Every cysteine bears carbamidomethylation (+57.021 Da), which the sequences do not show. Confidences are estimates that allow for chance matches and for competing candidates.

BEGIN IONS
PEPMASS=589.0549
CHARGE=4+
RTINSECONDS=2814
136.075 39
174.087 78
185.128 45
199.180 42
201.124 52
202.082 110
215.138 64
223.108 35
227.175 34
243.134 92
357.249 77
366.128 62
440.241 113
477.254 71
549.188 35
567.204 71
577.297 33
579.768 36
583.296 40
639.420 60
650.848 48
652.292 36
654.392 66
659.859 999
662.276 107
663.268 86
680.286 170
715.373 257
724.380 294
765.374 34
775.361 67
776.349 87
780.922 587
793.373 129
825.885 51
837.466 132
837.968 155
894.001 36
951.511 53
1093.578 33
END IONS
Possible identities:
* NSSYDLLIEPQSHETPGKPLK [90%]
Mods: none
Formula: C104H165N27O35
Calculated mass: 2352.1961 Da
Mass error: -2.4 ppm
Intensity explained: 90%
Backbone bonds with an ion: 9 of 20
Precursor neutral mass: 2352.190 Da
Cleavage: one end was not made by the enzyme
Order taken from the database: N1-S2, S3-Y4, P10-T15, P16-K18, P19-K21
Fragment matches: y_3 +PLK = 357.249, y_6 +PGK = 639.420, y_12++ = 659.859, y_12+++ = 440.241, y_13++ +E = 724.380, y_14++ +I = 780.922, y_15++ +L = 837.466, y_16++ +L = 894.001, y_17++ +D = 951.511, b_2 +NS = 202.082, b_5 +SYD = 567.204, b_6 +L = 680.286, b_7 +L = 793.373, y_12-H2O++ = 650.848, y_13-H2O++ = 715.373, b_5-H2O = 549.188, b_6-H2O = 662.276, b_6-NH3 = 663.268, b_7-H2O = 775.361, b_7-NH3 = 776.349, a_2 = 174.087, a_6 = 652.292, a_7 = 765.374, int. LL-CO = 199.180, int. IE-CO = 215.138, int. LL = 227.175, int. IE = 243.134, int. SYD = 366.128, Imm-Y = 136.075, y_15++ M+1 = 837.968

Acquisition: Species: Schizosaccharomyces pombe. Protease used: trypsin. These are HCD spectra acquired on LTQ Orbitrap Elite.